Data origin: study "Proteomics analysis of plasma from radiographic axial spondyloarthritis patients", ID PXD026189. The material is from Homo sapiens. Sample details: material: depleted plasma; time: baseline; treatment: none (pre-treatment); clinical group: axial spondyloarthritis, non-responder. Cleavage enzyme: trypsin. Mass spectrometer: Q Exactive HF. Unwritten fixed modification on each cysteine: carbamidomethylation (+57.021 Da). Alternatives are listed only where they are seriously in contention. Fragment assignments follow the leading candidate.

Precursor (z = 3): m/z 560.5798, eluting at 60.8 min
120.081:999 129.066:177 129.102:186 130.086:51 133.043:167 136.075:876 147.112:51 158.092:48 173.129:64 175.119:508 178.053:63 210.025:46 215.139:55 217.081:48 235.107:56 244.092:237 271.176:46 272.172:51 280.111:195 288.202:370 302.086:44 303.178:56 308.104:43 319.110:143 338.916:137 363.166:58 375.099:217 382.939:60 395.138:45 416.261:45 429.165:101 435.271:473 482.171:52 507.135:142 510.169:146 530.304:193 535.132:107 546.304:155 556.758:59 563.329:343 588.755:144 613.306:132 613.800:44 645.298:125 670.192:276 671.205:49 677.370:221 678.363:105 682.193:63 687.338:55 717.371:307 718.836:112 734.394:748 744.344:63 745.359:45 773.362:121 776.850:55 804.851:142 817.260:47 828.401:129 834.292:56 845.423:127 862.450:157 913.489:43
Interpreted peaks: 175.119 (y1 +R), 303.178 (y2 +Q), 416.261 (y3 +L), 530.304 (y4 +N), 588.755 (y9^2), 645.298 (y10^2 +L), 718.836 (y11^2 +F), 804.851 (y13^2 +GD), 129.066 (b2 +AG), 244.092 (b3 +D), 158.092 (y1-NH3), 120.081 (F immonium), 136.075 (Y immonium)
Possible peptides:
1) AGDFLEANYMNLQR with a potassium ion in place of a proton (+37.956 Da); the site is not settled | 90%
From protein: Complement C3 (C3, P01024); Species: Homo sapiens; Neutral mass: 1678.718 Da